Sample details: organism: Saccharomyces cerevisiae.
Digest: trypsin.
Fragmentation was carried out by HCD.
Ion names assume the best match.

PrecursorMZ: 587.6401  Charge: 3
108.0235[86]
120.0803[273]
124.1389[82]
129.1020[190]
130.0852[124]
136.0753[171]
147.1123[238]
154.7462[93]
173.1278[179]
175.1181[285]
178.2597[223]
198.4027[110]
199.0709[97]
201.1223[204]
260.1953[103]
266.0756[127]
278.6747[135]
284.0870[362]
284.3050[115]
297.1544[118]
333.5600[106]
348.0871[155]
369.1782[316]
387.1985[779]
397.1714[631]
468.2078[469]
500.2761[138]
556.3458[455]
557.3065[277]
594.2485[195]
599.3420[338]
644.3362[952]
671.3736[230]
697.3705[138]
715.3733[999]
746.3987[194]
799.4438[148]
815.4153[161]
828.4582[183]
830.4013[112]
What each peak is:
imm F	120.0803
y1-H2O	129.1020
y1-NH3	130.0852
y1	147.1123
y2	260.1953
y5^2	278.6747
int. PAQ	297.1544
b4	500.2761
y5	556.3458
b5	599.3420
y6	671.3736
b6	746.3987
y7	799.4438
b7-H2O	815.4153
Putative IDs:
- KLEEVFSEQDPAQLK - 0.99
Modified residues: none
Formula: C78H125N19O27
Error: -0.4 ppm
Explained intensity: 28%
Cleavages seen: 8 of 14
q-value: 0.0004
Precursor neutral mass: 1759.898 Da
Order not shown by the fragments: K1-E4, S7-E8, P11-Q13